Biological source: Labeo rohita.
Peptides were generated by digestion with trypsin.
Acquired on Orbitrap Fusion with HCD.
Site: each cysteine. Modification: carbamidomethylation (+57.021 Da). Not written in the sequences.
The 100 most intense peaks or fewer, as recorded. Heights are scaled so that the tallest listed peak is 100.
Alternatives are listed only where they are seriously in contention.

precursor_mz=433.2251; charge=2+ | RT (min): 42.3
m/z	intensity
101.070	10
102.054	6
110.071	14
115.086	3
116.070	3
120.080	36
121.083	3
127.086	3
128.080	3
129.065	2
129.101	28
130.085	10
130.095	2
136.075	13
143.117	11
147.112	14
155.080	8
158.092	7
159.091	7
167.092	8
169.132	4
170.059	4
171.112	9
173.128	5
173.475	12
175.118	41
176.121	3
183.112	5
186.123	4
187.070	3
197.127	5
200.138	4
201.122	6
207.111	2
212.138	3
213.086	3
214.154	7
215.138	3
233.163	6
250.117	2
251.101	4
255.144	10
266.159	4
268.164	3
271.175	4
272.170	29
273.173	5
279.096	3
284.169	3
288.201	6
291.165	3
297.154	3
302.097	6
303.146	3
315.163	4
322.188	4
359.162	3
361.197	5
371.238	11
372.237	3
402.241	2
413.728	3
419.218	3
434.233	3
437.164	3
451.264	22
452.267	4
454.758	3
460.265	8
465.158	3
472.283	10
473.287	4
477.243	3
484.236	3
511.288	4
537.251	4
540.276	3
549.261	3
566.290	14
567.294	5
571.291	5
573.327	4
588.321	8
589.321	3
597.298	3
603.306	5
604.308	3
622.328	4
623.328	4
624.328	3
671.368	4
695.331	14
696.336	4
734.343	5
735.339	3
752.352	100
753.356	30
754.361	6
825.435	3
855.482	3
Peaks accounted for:
175.118 y1 +R
288.201 y2 +I
451.264 y3 +Y
566.290 y4 +D
695.331 y5 +E
752.352 y6 +G
171.112 b2 +IG
158.092 y1-NH3
271.175 y2-NH3
549.261 y4-NH3
734.343 y6-H2O
143.117 a2
302.097 internal-GED
465.158 internal-GEDY
102.054 immonium E
136.075 immonium Y
176.121 y1+i
452.267 y3+i
567.294 y4+i
696.336 y5+i
753.356 y6+i
754.361 y6+2i
Peptide: IGEDYIR
Estimated probability: 99%
PTMs: none
Calculated monoisotopic mass: 864.4341 Da
Error: +1.7 ppm
Explained intensity: 41%
Cleavages seen: 6 of 6
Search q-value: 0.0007
Neutral mass: 864.436 Da
Residues whose order the peaks leave open: none